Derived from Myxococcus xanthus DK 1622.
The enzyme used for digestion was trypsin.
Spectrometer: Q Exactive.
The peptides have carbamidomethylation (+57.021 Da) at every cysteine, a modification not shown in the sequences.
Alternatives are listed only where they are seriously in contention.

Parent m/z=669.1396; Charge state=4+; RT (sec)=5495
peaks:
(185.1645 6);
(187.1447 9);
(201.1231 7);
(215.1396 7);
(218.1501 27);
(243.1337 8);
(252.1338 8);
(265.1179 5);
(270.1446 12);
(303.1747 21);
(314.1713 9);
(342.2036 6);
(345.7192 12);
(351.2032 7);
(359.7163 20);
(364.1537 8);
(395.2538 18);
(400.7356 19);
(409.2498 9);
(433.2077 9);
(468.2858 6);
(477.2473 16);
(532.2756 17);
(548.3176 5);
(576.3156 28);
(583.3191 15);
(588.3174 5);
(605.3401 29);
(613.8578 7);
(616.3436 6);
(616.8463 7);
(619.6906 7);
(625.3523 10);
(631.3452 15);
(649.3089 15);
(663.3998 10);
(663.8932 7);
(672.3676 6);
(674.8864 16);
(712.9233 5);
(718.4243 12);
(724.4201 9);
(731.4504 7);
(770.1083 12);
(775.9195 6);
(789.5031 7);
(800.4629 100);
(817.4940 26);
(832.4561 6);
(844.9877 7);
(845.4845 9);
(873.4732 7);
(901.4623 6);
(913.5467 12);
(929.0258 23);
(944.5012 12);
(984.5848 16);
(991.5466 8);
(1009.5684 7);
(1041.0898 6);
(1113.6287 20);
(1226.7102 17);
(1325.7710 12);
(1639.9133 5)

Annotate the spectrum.
218.1501 = y2; 800.4629 = y7; 400.7356 = y7^2+; 913.5467 = y8; 984.5848 = y9; 1113.6287 = y10; 1226.7102 = y11; 613.8578 = y11^2+; 1325.7710 = y12; 663.3998 = y12^2+; 712.9233 = y13^2+; 844.9877 = y15^2+; 929.0258 = y17^2+; 619.6906 = y17^3+; 468.2858 = b4; 605.3401 = b5; 303.1747 = b5^2+; 718.4243 = b6; 359.7163 = b6^2+; 817.4940 = b7; 409.2498 = b7^2+; 625.3523 = b11^2+; 674.8864 = b12^2+; 724.4201 = b13^2+; 845.4845 = b15^2+; 201.1231 = y2-NH3; 548.3176 = y10-H2O^2+; 588.3174 = b5-NH3; 351.2032 = b6-NH3^2+; 616.3436 = b11-H2O^2+; 789.5031 = a7; 187.1447 = int(LT-CO); 215.1396 = int(LT); 243.1337 = int(LE); 252.1338 = int(PAT-H2O); 265.1179 = int(TY); 270.1446 = int(PAT); 314.1713 = int(LEA); 342.2036 = int(VLE); 433.2077 = int(PATY); 477.2473 = int(LPEH); 532.2756 = int(PATYV); 576.3156 = int(PEHLV); 583.3191 = int(PLTRN(+0.98)); 631.3452 = int(PATYVV); 616.8463 = b11-H2O^2+ 13C

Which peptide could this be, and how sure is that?
* KLPEHLVPATYVVLEALPLTRN(+0.98)AK 98%

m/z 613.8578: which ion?
Ion y11^2+ is the peak at m/z 613.8578: the last 11 residues (LEALPLTRNAK), charge 2+.

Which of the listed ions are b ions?
b4, b5, b6, b7, b11, b12, b13 and b15.